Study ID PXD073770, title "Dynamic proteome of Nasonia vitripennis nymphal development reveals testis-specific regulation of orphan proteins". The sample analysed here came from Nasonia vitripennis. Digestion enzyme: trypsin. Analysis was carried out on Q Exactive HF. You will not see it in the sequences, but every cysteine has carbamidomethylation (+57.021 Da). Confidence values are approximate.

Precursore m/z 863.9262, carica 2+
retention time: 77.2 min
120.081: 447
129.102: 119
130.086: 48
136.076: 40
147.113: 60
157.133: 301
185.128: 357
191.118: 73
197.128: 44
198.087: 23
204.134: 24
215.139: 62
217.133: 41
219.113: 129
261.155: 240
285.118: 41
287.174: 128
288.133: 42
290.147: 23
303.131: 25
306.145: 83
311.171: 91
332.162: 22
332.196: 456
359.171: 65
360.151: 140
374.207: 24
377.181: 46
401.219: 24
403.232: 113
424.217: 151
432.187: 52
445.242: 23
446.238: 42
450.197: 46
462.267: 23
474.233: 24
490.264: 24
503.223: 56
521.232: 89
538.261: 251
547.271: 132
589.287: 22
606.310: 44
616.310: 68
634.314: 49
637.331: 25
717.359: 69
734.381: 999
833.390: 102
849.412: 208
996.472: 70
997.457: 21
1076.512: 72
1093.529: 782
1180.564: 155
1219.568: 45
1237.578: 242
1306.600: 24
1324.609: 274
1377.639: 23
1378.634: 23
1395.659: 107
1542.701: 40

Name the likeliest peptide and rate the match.
AIFASGSPFDPVNYGGK
Match confidence: 0.99

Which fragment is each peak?
y1: 147.113
y2: 204.134
y3: 261.155
y4: 424.217
y5: 538.261
y6: 637.331
y7: 734.381
y8: 849.412
y9: 996.472
y10: 1093.529
y10++: 547.271
y11: 1180.564
y12: 1237.578
y13: 1324.609
y14: 1395.659
y15: 1542.701
b2: 185.128
b3: 332.196
b4: 403.232
b5: 490.264
b7: 634.314
y1-H2O: 129.102
y1-NH3: 130.086
y5-NH3: 521.232
y7-NH3: 717.359
y10-NH3: 1076.512
y12-H2O: 1219.568
y13-H2O: 1306.600
y14-H2O: 1377.639
y14-NH3: 1378.634
b7-H2O: 616.310
a2: 157.133
a5: 462.267
int. FA-CO: 191.118
int. PV: 197.128
int. FA: 219.113
int. FAS-H2O: 288.133
int. ASGS: 303.131
int. FAS: 306.145
int. PVN: 311.171
int. SPF: 332.162
int. PFD: 360.151
int. VNY: 377.181
int. PVNY: 474.233
immonium F: 120.081
immonium Y: 136.076